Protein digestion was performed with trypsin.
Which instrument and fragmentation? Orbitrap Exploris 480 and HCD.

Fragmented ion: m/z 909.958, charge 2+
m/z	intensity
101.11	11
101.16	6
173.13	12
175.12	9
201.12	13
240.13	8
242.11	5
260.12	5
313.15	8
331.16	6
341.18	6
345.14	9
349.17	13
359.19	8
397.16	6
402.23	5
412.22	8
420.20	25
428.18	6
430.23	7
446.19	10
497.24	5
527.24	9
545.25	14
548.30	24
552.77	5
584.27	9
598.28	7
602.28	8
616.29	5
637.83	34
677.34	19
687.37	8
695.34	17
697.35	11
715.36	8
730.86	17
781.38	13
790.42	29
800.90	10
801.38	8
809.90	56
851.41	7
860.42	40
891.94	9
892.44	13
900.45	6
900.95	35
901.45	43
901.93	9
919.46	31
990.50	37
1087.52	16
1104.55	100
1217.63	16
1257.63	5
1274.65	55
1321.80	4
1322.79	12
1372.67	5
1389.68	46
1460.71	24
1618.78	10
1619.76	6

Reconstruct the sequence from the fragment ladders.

Precursor at m/z 909.958 and 2+, hence neutral mass 1817.901 Da.

The y ions, taken from the C-terminus, build up from water plus a proton (19.018):
y1 175.12: +156.10 = R
y? 349.17: +174.05 = a gap, perhaps A + C, or S + S
y? 420.20: +71.03 = A
y? 548.30: +128.10 = K
y? 677.34: +129.04 = E
y? 790.42: +113.08 = L/I
y? 919.46: +129.04 = E
y? 990.50: +71.04 = A
y? 1104.55: +114.05 = N
y? 1217.63: +113.08 = L/I
y? 1274.65: +57.02 = G
y? 1389.68: +115.03 = D
y? 1460.71: +71.03 = A
y? 1618.78: +158.07 = a gap, perhaps A + S, or G + T
Last y -> MH+ (whole peptide): 200.13 = a gap, perhaps L/I + S, or T + V

b ions read from the N-terminal end; the starting point is a proton (1.007):
b2 201.12: +200.11 = a gap, perhaps L/I + S, or T + V
b4 359.19: +158.07 = a gap, perhaps A + S, or G + T
b5 430.23: +71.04 = A
b6 545.25: +115.02 = D
b7 602.28: +57.03 = G
b8 715.36: +113.08 = L/I
b10 900.45: +185.09 = a gap, perhaps A + N, or G + Q

Result: <200.11><158.07>ADGLNAELEKA<174.05>R, incomplete where a mass is shown. Any L could be I.

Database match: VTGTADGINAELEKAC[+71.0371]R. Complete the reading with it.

The gap of 200.11 is VT, calculated 200.116.
The gap of 158.07 is GT, calculated 158.069.
The gap of 174.05 is C[+71.0371], calculated 174.046.
Whole peptide: calculated 1817.894 Da, measured 1817.901.

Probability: 0.90
Annotation: 173.13: a2+; 175.12: y1+; 201.12: b2+; 240.13: b3-H2O+; 242.11: internal TGT-H2O; 260.12: internal TGT; 331.16: internal TGTA; 341.18: b4-H2O+; 345.14: internal GTAD; 349.17: y2+; 359.19: b4+; 402.23: a5+; 412.22: b5-H2O+; 420.20: y3+; 430.23: b5+; 527.24: b6-H2O+; 545.25: b6+; 548.30: y4+; 552.77: y9++; 584.27: b7-H2O+; 602.28: b7+; 637.83: y11++; 677.34: y5+; 687.37: a8+; 695.34: y12++; 697.35: b8-H2O+; 715.36: b8+; 730.86: y13++; 781.38: y14++; 790.42: y6+; 800.90: y15-H2O++; 801.38: y15-NH3++; 809.90: y15++; 851.41: y16-H2O++; 860.42: y16++; 900.45: b10+; 900.95: parent-H2O++; 901.45: parent-NH3++; 919.46: y7+; 990.50: y8+; 1087.52: y9-NH3+; 1104.55: y9+; 1217.63: y10+; 1257.63: y11-NH3+; 1274.65: y11+; 1389.68: y12+; 1460.71: y13+; 1618.78: y15+